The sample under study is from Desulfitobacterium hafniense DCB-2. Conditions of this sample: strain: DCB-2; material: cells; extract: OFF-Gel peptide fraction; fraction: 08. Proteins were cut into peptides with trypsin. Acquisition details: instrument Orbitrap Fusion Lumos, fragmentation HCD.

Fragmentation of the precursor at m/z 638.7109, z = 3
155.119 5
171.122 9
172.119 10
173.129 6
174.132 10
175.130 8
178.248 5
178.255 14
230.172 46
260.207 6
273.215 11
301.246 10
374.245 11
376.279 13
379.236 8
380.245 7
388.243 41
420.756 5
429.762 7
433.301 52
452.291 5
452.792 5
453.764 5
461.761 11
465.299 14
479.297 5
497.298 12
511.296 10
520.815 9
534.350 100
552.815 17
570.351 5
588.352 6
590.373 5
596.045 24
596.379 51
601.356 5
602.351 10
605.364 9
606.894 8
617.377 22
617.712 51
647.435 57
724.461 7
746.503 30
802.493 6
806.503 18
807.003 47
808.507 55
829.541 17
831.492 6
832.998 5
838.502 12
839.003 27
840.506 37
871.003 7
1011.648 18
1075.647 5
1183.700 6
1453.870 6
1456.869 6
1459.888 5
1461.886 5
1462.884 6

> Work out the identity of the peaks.
y1 +K(tmt) at 376.279, y2 +G at 433.301, y3 +T at 534.350, y4 +I at 647.435, y5 +V at 746.503, b3^2+ +(tmt)-K(tmt)GD at 380.245, b4^2+ +M(diox) at 461.761, b5^2+ +V at 511.296, y6-64 at 829.541, prec-64^3+ at 617.377, tag ion at 230.172

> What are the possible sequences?
(tmt)-K(tmt)GDM(diox)VM(ox)VITGK(tmt) (0.90)

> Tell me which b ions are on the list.
b3, b4 and b5.